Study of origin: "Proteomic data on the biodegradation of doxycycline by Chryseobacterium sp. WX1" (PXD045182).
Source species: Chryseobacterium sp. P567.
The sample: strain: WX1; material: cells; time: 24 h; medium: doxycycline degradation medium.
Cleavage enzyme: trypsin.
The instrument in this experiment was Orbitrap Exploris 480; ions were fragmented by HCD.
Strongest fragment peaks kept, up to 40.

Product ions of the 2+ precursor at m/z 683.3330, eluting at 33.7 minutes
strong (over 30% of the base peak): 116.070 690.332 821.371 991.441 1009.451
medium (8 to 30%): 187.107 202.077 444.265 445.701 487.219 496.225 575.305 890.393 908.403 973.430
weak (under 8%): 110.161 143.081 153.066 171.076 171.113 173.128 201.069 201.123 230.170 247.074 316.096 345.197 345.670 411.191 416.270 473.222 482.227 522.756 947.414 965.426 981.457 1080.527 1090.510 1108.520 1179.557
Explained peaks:
116.070,y1
187.107,y2
345.197,b1
444.265,b2
575.305,b3
690.332,b4
821.371,b5
908.403,b6
1009.451,b7
1108.520,b8
1179.557,b9
890.393,b6-H2O
991.441,b7-H2O
1090.510,b8-H2O
416.270,a2
981.457,a7
1080.527,a8
143.081,int. AA
171.113,int. VA
173.128,int. TV-CO
201.123,int. TV
247.074,int. MD
230.170,whole tag
Top candidate: (tmt)-DVMDMSTVAAP
Assignment confidence: 99%
Other contenders: n/a
Modified residues: a TMT 6/10/11-plex tag on the N-terminus; Elemental formula: C54[13C]4H97N12[15N]O20S2; Precursor mass error: -0.3 ppm; Explained intensity: 78%; Bond coverage: 10 of 10; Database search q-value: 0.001; Protein match: BON domain-containing protein (EU348_04810, A0A411DJK4); Residues: 80-90; Observed mass: 1364.651 Da